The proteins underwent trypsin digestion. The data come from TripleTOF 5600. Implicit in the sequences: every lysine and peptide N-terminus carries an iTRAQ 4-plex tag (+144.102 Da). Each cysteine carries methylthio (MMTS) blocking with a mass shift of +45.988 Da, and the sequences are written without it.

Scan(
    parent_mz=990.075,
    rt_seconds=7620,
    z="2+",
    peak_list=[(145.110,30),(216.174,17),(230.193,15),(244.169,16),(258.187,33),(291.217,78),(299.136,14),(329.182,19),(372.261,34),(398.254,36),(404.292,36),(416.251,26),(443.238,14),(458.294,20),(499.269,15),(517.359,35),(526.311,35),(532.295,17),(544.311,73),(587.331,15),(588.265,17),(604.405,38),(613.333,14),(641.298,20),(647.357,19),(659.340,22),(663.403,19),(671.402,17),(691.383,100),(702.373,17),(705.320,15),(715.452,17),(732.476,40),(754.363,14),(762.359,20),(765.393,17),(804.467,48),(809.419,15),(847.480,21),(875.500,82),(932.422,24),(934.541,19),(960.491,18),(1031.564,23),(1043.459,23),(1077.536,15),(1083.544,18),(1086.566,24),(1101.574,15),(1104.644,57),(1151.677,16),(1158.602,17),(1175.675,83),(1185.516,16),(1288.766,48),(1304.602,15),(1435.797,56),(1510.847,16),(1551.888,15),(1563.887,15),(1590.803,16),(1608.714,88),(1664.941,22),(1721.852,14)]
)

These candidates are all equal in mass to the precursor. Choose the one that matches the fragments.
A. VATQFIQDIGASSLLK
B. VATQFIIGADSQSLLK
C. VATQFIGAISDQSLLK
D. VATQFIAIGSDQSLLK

D, sequence VATQFIAIGSDQSLLK.

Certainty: confident, 99%
Explained peaks: {"intact tag": 145.110, "y1": 291.217, "internal QSL": 329.182, "b3-H2O": 398.254, "y2": 404.292, "b4-H2O": 526.311, "b4": 544.311, "y4": 604.405, "b5": 691.383, "y5-NH3": 715.452, "y5": 732.476, "b6": 804.467, "b7": 875.500, "y7": 934.541, "y9": 1104.644, "y10": 1175.675, "y11": 1288.766, "y13": 1563.887, "y14": 1664.941}